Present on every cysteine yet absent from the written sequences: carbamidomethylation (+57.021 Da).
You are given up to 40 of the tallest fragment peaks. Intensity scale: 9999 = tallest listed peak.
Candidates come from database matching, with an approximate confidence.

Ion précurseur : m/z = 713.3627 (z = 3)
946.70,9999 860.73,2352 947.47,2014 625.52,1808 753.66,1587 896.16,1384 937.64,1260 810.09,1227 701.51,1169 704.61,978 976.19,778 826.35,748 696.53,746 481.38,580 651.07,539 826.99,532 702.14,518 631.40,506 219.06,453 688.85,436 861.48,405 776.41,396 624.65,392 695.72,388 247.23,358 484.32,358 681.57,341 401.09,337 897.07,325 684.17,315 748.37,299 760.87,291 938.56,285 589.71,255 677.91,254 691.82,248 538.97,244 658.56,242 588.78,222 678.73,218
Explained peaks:
y(4) 484.32
y(10)++ 588.78
y(12)++ 688.85
y(13)++ 753.66
y(14)++ 810.09
y(15)++ 860.73
y(16)++ 896.16
y(17)++ 946.70
b(2) 247.23
y(17)-H2O++ 937.64
a(2) 219.06
y(17)-H2O+++ or y(6)-NH3 625.52
Proposed sequence: FVTATIEEADQYKGTIHSK
Match probability: 0.99
Formula: C95H148N24O32
Share of listed intensity explained: 60%
Backbone bonds with an ion: 8 of 18
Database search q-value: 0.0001
Protein: phosphomevalonate kinase (mvaK2, A0A0H3K785)
Residues whose order the peaks leave open: F1-V2, E8-A9, D10-T15, I16-K19

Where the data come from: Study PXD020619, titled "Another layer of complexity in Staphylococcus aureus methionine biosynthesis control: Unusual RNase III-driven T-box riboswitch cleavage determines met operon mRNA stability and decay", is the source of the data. This sample is of Staphylococcus aureus subsp. aureus str. Newman origin. Experimental condition: strain: Newman; material: cells; medium: chemically defined medium without methionine; treatment: methionine addition after methionine deprivation; dose: 10 mM methionine; time: 240 min after methionine addition; method: Orbitrap Elite, label-free. Protein cleavage by trypsin. Spectra were acquired by CID fragmentation. Fragment masses are of low resolution, good to about 0.5 m/z.